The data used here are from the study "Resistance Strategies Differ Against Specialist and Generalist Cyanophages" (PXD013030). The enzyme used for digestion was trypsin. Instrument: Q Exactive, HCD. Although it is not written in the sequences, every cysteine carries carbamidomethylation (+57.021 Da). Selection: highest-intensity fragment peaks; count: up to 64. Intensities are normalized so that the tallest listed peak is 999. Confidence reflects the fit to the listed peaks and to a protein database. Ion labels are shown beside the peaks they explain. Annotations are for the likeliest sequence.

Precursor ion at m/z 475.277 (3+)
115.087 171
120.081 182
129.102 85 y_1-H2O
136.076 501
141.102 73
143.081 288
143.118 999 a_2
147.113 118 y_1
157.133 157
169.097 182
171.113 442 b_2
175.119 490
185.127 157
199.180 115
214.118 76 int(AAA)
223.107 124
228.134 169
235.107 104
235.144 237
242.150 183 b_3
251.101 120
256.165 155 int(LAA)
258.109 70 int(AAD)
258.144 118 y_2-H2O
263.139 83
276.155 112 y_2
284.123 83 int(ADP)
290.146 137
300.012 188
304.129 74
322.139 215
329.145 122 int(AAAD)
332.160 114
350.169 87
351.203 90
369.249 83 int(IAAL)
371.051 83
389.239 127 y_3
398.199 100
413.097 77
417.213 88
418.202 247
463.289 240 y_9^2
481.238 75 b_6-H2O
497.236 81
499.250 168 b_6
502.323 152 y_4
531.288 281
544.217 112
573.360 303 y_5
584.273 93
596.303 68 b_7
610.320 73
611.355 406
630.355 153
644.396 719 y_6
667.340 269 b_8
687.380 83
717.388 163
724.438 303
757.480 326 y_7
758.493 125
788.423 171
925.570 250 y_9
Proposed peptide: GLAAADPAIAALIEK
Match confidence: secure
Chemical formula: C64H110N16O20 | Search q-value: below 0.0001